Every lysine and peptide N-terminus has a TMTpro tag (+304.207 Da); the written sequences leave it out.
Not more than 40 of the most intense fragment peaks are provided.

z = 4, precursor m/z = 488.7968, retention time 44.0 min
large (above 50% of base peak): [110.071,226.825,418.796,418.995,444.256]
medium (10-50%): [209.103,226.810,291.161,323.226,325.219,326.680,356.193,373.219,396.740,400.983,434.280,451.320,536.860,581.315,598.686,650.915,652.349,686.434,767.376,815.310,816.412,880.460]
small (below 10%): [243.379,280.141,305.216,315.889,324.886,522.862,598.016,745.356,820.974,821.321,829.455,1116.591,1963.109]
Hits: {"VKHVLDAHAPTR": "firm"}
Modifications: only the fixed ones | Formula: C75[13C]14H148N22[15N]4O22 | Theoretical neutral mass: 1951.1613 Da | Bonds covered: 8 of 11 | From protein: Conserved Two-component response regulator (Bd3451, Q6MHT7) | Organism: Bdellovibrio bacteriovorus | Measured neutral mass: 1951.158 Da
Labelled peaks:
110.071,immonium H
209.103,int AH
280.141,int AHA
291.161,y5++
305.216,tag ion
325.219,b3+++
326.680,y6++
356.193,y3-NH3+
373.219,y3+
418.796,b2++
434.280,b6+++
444.256,y4+
536.860,b4++
581.315,y5+
650.915,b6++
652.349,y6+
686.434,b7++
767.376,y7+
880.460,y8+
1116.591,y10+

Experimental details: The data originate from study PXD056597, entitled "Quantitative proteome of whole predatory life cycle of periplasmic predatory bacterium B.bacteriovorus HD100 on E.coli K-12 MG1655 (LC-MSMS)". Sample organism: Bdellovibrio bacteriovorus HD100. Proteins were proteolysed with trypsin. The instrument used was Orbitrap Fusion Lumos.